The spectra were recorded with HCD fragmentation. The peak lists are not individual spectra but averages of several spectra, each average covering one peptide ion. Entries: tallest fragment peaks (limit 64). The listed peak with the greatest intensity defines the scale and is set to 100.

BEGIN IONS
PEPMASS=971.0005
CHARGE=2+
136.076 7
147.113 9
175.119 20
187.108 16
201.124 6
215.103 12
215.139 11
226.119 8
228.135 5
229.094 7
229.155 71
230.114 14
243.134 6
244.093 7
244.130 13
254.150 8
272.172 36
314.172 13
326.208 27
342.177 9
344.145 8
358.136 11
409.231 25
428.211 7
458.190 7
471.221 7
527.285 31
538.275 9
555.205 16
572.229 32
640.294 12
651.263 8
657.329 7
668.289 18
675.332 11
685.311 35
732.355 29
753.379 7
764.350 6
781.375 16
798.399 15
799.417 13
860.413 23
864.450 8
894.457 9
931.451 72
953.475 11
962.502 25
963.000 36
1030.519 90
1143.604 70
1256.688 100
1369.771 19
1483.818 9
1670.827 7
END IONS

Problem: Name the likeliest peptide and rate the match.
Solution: DVENNILIVAQGHEHPR
Match probability: 0.99

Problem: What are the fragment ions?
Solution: y11 (1256.688) | y9 (1030.519) | y8 (931.451) | y10 (1143.604) | y2 (272.172) | b6 (685.311) | b5 (572.229) | y6 (732.355) | y3 (409.231) | y7 (860.413) | y1 (175.119) | y12 (1369.771) | b6-NH3 (668.289) | a2 (187.108) | b5-NH3 (555.205) | b7-NH3 (781.375) | b7 (798.399) | b2 (215.103) | int(ENN) (358.136) | y5 (675.332) | y4 (538.275) | y13 (1483.818) | int(NNI) (342.177) | b8-NH3 (894.457) | b3 (344.145) | int(EN) (244.093) | y5-H2O (657.329) | b4 (458.190) | int(NN) (229.094) | int(ENNI) (471.221) | int(NI) (228.135)